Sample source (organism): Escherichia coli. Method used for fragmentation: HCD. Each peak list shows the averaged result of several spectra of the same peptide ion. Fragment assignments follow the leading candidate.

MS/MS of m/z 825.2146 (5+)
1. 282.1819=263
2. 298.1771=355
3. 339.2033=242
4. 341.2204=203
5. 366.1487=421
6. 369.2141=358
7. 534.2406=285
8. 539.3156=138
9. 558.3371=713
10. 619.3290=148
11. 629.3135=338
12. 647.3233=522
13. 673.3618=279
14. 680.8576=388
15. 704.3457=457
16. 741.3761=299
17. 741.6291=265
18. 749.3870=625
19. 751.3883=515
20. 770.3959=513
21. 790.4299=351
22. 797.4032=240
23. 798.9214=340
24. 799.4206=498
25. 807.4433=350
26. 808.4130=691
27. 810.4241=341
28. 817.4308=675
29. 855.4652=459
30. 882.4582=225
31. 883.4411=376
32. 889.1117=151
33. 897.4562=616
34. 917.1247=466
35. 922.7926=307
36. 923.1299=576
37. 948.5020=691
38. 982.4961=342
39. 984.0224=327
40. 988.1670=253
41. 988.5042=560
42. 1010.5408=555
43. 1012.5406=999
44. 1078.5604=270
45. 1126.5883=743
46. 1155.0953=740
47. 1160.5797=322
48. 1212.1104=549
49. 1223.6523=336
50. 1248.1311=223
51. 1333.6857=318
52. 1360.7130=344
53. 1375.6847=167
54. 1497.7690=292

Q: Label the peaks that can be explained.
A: y5 = 558.34; y6 = 673.36; y7 = 810.42; y8 = 897.46; y9 = 1010.54; y11 = 1223.65; y12 = 1360.71; y12^2 = 680.86; y13 = 1497.77; y13^2 = 749.39; y14^2 = 798.92; y15^2 = 855.47; y16^2 = 948.50; y17^2 = 984.02; y18^2 = 1012.54; y20^2 = 1126.59; y20^3 = 751.39; y21^2 = 1155.10; y21^3 = 770.40; y22^2 = 1212.11; y22^3 = 808.41; y25^3 = 889.11; y26^3 = 922.79; y28^3 = 988.17; b3 = 366.15; b5 = 534.24; b6 = 647.32; b7 = 704.35; b8 = 817.43; b11 = 1160.58; b6-H2O = 629.31; b8-H2O = 799.42; a6 = 619.33; int(PAI) = 282.18; int(PVT) = 298.18; int(PAIG) = 339.20; int(SPAI) = 369.21; y26^3+i = 923.13; y28^3+i = 988.50

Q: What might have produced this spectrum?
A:
* MFSPAIGIVEDPVTGNANGPMGAWLVHHNVLSHDGNVLR (prob. 99%)